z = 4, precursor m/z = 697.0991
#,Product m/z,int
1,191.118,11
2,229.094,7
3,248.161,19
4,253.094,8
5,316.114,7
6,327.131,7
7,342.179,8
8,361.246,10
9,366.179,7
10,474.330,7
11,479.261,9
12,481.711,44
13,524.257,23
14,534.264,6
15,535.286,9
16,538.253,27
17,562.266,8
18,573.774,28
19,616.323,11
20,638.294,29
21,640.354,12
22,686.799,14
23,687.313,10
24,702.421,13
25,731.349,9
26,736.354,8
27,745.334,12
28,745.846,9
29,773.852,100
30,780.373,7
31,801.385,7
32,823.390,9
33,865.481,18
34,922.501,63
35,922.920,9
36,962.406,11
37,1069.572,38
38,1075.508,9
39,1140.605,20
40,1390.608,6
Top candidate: HDILHAC[Carbamidomethyl]DIAEDVGVAFGYNNLITK (99%)
Theoretical neutral mass: 2784.3541 Da; Precursor error: +4.7 ppm; Bonds covered: 18 of 24; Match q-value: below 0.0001
Fragment assignments: 229.094 (NN internal) | 248.161 (y2) | 253.094 (b2) | 316.114 (AED internal) | 342.179 (NNL internal) | 361.246 (y3) | 366.179 (b3) | 474.330 (y4) | 479.261 (b4) | 481.711 (b8^2+) | 535.286 (y9^2+) | 538.253 (b9^2+) | 573.774 (b10^2+) | 616.323 (b5) | 638.294 (b11^2+) | 686.799 (b12-H2O^2+) | 702.421 (y6) | 773.852 (b14^2+) | 823.390 (b15^2+) | 865.481 (y7) | 922.501 (y8) | 1069.572 (y9) | 1075.508 (b9) | 1140.605 (y10) | 1390.608 (b12)

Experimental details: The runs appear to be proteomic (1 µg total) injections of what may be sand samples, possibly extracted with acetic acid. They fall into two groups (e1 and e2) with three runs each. enzyme=trypsin. Fragmentation type: HCD.